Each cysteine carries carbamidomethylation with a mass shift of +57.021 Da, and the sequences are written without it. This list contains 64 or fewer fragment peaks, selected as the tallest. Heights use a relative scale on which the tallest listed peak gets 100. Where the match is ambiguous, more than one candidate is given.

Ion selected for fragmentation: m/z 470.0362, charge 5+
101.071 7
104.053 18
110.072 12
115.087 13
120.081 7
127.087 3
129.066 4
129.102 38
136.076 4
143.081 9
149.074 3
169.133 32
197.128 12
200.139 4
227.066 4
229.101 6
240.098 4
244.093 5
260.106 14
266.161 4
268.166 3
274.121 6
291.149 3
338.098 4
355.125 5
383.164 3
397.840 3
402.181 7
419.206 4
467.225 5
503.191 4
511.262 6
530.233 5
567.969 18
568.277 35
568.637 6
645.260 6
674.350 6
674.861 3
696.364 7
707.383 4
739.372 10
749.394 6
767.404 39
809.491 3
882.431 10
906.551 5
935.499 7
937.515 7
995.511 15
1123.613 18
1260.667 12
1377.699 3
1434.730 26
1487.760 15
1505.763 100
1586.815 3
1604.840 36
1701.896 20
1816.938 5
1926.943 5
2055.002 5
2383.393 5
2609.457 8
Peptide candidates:
1. AAMQQDPVASSHKIDAKTYRE (confidence 99%)
Chemical formula: C99H160N30O34S
Calculated mass: 2345.1434 Da
Precursor mass error: +0.5 ppm
Cleavages seen: 17 of 20
What each peak is:
101.071 7 immonium Q
104.053 18 immonium M
110.072 12 immonium H
115.087 13 a2
120.081 7 ?
127.087 3 ?
129.066 4 ?
129.102 38 ?
136.076 4 immonium Y
143.081 9 b2
149.074 3 ?
169.133 32 PV-CO internal
197.128 12 PV internal
200.139 4 AK internal
227.066 4 ?
229.101 6 ?
240.098 4 ?
244.093 5 QD internal
260.106 14 MQ internal
266.161 4 HK internal
268.166 3 PVA internal
274.121 6 b3
291.149 3 ?
338.098 4 ?
355.125 5 ?
383.164 3 ASSH internal
397.840 3 ?
402.181 7 b4
419.206 4 ?
467.225 5 y3
503.191 4 MQQD internal
511.262 6 ?
530.233 5 b5
567.969 18 y15^3+
568.277 35 y4
568.637 6 ?
645.260 6 b6
674.350 6 y11^2+
674.861 3 ?
696.364 7 y5
707.383 4 ?
739.372 10 ?
749.394 6 y6-H2O
767.404 39 y6
809.491 3 ?
882.431 10 y7
906.551 5 ?
935.499 7 ?
937.515 7 ?
995.511 15 y8
1123.613 18 y9
1260.667 12 y10
1377.699 3 ?
1434.730 26 y12
1487.760 15 y13-H2O
1505.763 100 y13
1586.815 3 y14-H2O
1604.840 36 y14
1701.896 20 y15
1816.938 5 y16
1926.943 5 y17-H2O
2055.002 5 y18-H2O
2383.393 5 ?
2609.457 8 ?

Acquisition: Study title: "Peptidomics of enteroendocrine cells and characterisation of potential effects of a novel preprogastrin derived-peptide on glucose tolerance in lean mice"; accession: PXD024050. Sampled organism(s): Mus musculus. A protease was not used on the sample before the peptides were measured. Analysis was carried out on Q Exactive.